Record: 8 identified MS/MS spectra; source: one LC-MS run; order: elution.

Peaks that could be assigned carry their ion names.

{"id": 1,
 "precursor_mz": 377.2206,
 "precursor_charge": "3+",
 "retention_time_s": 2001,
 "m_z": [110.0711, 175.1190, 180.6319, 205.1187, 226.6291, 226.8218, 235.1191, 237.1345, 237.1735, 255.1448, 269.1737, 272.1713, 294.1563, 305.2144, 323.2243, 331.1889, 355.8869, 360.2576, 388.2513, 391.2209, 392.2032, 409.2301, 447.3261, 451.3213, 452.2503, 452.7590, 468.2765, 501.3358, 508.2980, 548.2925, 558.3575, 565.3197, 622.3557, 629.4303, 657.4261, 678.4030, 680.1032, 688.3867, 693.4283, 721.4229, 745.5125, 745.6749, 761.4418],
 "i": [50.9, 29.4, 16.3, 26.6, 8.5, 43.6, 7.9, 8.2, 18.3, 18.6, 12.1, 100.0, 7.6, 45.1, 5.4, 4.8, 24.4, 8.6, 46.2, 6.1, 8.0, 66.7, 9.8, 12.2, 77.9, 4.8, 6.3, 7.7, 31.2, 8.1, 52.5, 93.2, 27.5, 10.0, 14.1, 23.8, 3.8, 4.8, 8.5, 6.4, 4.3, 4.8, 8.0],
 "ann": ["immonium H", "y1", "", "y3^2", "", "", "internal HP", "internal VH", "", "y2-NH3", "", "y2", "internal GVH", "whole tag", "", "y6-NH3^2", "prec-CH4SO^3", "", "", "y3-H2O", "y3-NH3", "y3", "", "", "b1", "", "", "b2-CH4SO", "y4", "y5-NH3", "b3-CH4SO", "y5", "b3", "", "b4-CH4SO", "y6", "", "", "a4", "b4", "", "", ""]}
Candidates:
1. (tmtpro)-M(ox)IGVHPR (0.99)
Modifications: a TMTpro tag on the N-terminus and oxidation on M1
Molecular formula: C43[13C]7H85N13[15N]2O12S
Monoisotopic mass: 1128.6398 Da
Matched intensity: 77%
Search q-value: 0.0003

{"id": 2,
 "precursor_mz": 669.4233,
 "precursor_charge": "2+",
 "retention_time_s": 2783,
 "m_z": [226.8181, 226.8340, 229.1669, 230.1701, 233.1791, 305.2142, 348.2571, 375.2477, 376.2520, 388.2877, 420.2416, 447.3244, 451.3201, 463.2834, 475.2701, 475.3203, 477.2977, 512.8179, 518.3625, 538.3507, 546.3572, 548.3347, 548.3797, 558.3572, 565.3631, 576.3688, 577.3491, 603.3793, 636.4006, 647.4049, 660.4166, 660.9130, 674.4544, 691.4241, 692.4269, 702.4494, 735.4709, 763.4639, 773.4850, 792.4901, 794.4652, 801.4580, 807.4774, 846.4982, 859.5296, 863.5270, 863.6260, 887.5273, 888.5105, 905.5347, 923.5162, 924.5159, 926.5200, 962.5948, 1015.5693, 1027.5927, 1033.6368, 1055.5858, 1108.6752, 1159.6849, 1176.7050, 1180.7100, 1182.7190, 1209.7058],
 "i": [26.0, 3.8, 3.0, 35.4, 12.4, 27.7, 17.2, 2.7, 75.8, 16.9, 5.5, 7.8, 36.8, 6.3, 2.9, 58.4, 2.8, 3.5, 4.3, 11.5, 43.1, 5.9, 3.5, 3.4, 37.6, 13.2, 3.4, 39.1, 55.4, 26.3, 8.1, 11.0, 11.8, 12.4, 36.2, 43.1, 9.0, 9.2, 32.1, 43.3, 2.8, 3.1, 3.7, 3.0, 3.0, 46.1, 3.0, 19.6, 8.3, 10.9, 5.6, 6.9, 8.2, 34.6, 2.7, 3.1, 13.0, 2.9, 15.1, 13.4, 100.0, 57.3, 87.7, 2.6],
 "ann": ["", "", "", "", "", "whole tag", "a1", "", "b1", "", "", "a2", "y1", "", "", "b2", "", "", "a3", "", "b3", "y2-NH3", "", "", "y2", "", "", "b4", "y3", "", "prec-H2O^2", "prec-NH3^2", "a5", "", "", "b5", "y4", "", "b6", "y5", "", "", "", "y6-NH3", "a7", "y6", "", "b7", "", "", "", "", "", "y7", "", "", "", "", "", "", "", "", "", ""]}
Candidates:
1. (tmtpro)-AVAGVANK(tmtpro) (0.99)
Modifications: a TMTpro tag on the N-terminus and a TMTpro tag on K8
Molecular formula: C47[13C]14H106N12[15N]4O16
Monoisotopic mass: 1336.8324 Da
Matched intensity: 53%
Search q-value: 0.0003
Likely co-fragmented peptide: (tmtpro)-ASLAPGSK(tmtpro) [z=2] - 463.2834 (b2); 538.3507 (y2); 576.3688 (b3); 647.4049 (b4); 692.4269 (y4); 763.4639 (y5); 888.5105 (b7)

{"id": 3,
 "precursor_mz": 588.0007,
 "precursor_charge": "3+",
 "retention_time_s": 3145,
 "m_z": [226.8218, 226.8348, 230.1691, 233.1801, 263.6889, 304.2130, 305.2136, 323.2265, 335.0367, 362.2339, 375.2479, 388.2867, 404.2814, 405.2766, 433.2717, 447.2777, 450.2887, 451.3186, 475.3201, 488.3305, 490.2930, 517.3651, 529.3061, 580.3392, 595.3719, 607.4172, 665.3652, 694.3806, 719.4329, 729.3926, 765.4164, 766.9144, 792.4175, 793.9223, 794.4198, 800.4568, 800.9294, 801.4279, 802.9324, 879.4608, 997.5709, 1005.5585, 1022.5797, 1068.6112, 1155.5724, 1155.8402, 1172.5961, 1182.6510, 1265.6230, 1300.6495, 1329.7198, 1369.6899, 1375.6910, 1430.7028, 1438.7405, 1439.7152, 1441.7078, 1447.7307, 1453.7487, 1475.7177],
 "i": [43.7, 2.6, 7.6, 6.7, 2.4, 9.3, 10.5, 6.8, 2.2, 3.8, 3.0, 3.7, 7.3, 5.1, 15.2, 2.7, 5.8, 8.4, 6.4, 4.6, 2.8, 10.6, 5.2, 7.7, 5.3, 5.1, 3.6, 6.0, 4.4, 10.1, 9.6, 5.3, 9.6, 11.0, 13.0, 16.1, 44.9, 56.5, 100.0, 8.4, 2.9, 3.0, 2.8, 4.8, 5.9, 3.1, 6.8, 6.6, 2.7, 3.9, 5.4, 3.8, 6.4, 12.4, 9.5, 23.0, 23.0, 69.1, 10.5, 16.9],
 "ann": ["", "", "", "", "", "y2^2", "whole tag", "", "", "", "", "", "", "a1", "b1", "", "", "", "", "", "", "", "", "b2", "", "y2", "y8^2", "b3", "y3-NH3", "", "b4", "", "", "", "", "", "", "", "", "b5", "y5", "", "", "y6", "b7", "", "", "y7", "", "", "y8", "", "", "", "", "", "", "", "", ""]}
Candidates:
1. (tmtpro)-QFNANFEK(tmtpro)R (0.90)
Modifications: a TMTpro tag on the N-terminus and a TMTpro tag on K8
Molecular formula: C67[13C]14H126N18[15N]4O21
Monoisotopic mass: 1760.9819 Da
Matched intensity: 15%
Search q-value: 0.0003

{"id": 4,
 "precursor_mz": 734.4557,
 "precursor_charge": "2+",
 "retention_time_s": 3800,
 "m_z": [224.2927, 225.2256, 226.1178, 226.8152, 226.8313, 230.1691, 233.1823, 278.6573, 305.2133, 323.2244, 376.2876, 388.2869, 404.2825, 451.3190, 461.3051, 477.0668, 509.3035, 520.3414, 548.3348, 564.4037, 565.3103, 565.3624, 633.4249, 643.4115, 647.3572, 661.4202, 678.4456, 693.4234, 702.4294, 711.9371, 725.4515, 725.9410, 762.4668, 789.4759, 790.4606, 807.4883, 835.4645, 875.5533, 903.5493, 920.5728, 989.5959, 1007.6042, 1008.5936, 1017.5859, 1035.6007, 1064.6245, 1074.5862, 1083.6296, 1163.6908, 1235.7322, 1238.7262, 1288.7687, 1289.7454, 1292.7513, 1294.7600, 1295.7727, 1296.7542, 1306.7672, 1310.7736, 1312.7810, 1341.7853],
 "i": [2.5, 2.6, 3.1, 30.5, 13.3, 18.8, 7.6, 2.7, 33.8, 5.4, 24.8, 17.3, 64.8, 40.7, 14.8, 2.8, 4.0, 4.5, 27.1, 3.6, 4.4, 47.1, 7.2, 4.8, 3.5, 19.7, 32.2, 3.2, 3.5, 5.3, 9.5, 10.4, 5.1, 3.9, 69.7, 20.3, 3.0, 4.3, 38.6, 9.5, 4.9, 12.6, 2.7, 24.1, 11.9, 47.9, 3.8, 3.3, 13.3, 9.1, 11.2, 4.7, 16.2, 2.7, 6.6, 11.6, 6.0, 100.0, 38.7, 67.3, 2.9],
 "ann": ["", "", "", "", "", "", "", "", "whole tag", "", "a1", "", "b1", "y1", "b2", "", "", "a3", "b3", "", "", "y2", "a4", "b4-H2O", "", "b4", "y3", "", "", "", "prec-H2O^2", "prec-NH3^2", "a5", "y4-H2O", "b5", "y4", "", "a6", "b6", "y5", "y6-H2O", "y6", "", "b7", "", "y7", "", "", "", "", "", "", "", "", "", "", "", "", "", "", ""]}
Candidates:
1. (tmtpro)-VGSLEINK(tmtpro) (0.99)
Modifications: a TMTpro tag on the N-terminus and a TMTpro tag on K8
Molecular formula: C53[13C]14H116N12[15N]4O19
Monoisotopic mass: 1466.8954 Da
Matched intensity: 56%
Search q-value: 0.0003

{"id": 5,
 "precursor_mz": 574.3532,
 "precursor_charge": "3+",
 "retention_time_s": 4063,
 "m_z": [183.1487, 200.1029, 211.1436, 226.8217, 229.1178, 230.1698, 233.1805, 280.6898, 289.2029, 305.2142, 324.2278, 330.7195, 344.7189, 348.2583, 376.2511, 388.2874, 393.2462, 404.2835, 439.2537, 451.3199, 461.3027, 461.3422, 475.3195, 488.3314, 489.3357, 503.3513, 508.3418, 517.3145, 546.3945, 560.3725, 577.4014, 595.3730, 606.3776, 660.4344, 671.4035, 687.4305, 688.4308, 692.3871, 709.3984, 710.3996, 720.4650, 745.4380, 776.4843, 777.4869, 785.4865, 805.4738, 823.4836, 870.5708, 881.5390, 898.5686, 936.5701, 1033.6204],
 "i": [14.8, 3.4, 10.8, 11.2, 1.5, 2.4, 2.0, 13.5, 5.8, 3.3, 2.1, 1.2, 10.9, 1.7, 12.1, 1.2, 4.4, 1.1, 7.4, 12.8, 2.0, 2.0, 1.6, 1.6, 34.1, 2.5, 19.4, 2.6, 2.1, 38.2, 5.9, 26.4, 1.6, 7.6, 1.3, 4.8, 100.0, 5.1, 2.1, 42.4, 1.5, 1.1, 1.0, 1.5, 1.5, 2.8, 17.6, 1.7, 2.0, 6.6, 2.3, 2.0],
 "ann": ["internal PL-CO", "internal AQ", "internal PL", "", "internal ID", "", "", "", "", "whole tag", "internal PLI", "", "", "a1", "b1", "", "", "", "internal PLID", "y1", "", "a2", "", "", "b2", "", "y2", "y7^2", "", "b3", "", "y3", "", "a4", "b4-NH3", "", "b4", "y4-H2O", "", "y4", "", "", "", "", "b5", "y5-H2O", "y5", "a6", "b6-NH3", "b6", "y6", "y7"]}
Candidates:
1. (tmtpro)-ALAQPLIDSGK(tmtpro) (0.99)
Modifications: a TMTpro tag on the N-terminus and a TMTpro tag on K11
Molecular formula: C65[13C]14H135N15[15N]4O22
Monoisotopic mass: 1720.0380 Da
Matched intensity: 82%
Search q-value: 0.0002

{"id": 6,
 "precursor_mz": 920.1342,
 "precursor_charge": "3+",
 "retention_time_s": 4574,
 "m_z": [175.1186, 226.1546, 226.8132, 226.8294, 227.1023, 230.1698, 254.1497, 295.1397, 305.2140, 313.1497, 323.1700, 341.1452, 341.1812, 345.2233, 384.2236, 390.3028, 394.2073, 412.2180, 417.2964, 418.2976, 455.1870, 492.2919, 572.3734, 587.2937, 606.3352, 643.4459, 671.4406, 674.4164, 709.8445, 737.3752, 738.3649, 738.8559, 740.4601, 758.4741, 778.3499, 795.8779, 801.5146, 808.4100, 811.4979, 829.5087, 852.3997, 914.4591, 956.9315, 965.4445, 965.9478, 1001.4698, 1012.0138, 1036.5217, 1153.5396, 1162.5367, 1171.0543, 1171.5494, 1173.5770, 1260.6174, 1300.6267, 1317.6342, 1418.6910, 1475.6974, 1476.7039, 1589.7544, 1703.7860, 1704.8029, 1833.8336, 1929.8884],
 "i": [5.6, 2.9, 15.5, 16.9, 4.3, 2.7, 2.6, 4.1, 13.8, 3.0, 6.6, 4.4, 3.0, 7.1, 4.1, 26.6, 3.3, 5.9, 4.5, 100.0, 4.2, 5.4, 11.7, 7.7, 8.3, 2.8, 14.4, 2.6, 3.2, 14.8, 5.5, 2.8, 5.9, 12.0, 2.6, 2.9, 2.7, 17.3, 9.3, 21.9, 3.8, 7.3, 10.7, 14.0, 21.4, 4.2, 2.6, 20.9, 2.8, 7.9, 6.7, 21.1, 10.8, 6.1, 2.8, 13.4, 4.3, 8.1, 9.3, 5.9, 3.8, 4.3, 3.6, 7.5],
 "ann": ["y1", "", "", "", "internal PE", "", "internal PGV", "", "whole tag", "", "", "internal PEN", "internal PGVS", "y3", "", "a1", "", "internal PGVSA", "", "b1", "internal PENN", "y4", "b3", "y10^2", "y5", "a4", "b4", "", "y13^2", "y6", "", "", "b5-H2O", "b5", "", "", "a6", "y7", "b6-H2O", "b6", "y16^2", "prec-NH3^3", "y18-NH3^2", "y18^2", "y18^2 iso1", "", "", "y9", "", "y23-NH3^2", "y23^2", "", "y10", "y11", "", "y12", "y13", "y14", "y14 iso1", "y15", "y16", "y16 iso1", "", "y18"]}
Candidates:
1. (tmtpro)-IPGVSAPENNGTGSHDLAMNFGIR (0.99)
Modifications: a TMTpro tag on the N-terminus
Molecular formula: C112[13C]7H189N33[15N]2O38S
Monoisotopic mass: 2757.3829 Da
Matched intensity: 80%
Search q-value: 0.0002

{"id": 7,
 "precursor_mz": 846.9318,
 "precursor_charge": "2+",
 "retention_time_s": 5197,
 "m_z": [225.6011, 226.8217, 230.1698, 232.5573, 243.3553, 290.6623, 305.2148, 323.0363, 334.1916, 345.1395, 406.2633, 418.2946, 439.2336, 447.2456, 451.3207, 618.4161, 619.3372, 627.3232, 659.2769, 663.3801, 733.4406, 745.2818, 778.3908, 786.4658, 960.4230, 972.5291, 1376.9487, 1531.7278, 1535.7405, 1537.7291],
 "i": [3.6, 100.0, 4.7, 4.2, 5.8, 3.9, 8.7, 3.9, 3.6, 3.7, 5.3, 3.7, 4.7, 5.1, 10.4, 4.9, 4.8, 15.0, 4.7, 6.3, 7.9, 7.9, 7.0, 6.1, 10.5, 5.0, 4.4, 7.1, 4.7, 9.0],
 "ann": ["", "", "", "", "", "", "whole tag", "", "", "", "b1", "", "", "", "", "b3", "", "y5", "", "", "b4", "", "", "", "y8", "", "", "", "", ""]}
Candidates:
1. (tmtpro)-TVLDSMDGFFTR (0.90)
Modifications: a TMTpro tag on the N-terminus
Molecular formula: C69[13C]7H118N16[15N]2O23S
Monoisotopic mass: 1691.8513 Da
Matched intensity: 19%
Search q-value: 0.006

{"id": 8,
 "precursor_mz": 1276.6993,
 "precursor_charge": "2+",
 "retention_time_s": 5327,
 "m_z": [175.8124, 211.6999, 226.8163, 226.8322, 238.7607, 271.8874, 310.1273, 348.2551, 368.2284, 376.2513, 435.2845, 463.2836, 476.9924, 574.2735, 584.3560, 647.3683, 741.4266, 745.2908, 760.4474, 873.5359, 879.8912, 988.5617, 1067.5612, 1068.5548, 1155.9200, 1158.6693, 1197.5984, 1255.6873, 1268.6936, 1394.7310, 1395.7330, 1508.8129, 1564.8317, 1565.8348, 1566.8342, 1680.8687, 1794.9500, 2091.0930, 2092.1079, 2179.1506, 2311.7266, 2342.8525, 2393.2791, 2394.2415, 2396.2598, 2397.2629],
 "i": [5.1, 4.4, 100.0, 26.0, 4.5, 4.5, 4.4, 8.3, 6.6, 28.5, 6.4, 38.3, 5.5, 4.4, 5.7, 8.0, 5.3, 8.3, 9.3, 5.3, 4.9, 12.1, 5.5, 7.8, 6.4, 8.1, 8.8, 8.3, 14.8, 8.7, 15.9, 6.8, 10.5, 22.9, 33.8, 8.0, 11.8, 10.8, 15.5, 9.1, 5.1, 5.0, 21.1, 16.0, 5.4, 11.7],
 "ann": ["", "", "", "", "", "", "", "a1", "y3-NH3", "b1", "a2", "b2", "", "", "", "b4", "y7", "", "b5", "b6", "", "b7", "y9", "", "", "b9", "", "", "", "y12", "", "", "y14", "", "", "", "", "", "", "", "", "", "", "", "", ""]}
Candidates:
1. (tmtpro)-ASPSLLDGIVVEYYGTPTPLR (0.90)
Modifications: a TMTpro tag on the N-terminus
Molecular formula: C111[13C]7H187N25[15N]2O35
Monoisotopic mass: 2551.3858 Da
Matched intensity: 28%
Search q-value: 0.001

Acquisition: Digested with trypsin. The data come from Orbitrap Fusion Lumos.